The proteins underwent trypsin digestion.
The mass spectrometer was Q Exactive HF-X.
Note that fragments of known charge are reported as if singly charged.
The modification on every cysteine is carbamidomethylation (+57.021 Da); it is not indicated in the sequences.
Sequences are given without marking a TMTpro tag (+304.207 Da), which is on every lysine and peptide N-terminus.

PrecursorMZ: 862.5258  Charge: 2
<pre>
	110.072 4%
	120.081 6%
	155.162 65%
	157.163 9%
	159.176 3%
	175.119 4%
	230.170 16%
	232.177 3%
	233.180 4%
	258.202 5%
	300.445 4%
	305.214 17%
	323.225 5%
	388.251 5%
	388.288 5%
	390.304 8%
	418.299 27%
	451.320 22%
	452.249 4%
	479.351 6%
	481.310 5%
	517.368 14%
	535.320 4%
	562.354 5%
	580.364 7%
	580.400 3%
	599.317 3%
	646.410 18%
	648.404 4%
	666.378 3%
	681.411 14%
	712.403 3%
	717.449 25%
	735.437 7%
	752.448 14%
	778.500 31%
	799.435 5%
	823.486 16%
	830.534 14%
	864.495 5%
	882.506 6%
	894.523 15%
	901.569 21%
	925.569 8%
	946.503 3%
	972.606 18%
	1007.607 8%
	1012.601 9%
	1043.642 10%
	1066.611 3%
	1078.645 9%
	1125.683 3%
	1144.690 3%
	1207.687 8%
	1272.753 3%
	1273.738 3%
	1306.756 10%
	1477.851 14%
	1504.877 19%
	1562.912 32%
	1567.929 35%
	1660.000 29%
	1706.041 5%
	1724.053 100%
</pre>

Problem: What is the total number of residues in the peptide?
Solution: Number of residues: 11.

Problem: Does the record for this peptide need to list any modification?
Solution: No, none to report.

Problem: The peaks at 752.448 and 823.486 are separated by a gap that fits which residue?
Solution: The gap equals 71.038 and corresponds to alanine (A), which has a residue mass of 71.037.

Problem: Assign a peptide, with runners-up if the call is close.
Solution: LVEALAAATEK (confidence 0.99)

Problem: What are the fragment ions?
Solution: 1724.053 prec; 418.299 b1; 717.449 b4; 451.320 y1; 901.569 b6; 646.410 b3; 972.606 b7; 305.214 cleaved tag; 823.486 y5; 894.523 y6; 681.411 y3; 752.448 y4; 517.368 b2; 830.534 b5; 1043.642 b8; 1306.756 y10; 1078.645 y8; 390.304 a1; 1007.607 y7; 1207.687 y9; 580.364 y2; 562.354 y2-H2O; 1144.690 b9; 1273.738 b10

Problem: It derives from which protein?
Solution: Tudor-interacting repair regulator protein (NUDT16L1, Q9BRJ7), residues 188 to 198.

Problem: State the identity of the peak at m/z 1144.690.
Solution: m/z 1144.690 is due to b9, that is, the first 9 residues (LVEALAAAT), charge 1+.

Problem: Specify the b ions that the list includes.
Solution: b1, b2, b3, b4, b5, b6, b7, b8, b9 and b10.